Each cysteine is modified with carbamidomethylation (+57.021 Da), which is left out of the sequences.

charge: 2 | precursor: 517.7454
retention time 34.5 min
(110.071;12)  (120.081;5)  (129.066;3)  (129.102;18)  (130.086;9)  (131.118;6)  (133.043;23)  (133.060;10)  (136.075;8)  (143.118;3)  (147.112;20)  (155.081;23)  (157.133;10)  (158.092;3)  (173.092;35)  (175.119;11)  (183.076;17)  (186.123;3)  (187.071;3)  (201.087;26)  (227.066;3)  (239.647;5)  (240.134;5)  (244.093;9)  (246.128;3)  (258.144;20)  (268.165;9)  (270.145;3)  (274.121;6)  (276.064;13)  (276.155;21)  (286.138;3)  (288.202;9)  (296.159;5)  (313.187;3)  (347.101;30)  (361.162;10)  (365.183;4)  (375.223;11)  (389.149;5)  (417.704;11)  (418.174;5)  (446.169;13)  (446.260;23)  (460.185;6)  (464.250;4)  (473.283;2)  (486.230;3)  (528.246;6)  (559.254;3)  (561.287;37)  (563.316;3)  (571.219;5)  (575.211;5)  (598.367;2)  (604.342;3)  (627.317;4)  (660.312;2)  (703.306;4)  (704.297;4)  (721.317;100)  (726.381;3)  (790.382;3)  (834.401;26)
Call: EAICDAVEK 99%
Modifications: only the fixed ones
Formula: C42H71N11O17S
Error: +1.2 ppm
Neutral mass: 1033.476 Da
Stretches of unproven order: E1-A2
Matched peaks: 147.11: y1 | 276.16: y2 | 375.22: y3 | 446.26: y4 | 561.29: y5 | 721.32: y6 | 361.16: y6^2 | 834.40: y7 | 417.70: y7^2 | 201.09: b2 | 129.10: y1-H2O | 130.09: y1-NH3 | 258.14: y2-H2O | 703.31: y6-H2O | 704.30: y6-NH3 | 183.08: b2-H2O | 296.16: b3-H2O | 571.22: b5-H2O | 173.09: a2 | 187.07: int DA | 246.13: int IC-CO | 274.12: int IC | 276.06: int CD | 286.14: int DAV | 347.10: int CDA | 389.15: int ICD | 446.17: int CDAV | 460.19: int AICD | 133.04: immonium C(cam)

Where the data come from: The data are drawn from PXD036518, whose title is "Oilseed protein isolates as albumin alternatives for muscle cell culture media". Experimental condition: organism: Brassica napus; material: rapeseed protein isolate; extract: alkaline extraction, acid precipitation, soluble at pH 7.2, ultrafiltration 3 kDa. Digestion was done with trypsin. How were the spectra acquired? On Orbitrap Exploris 480, using HCD.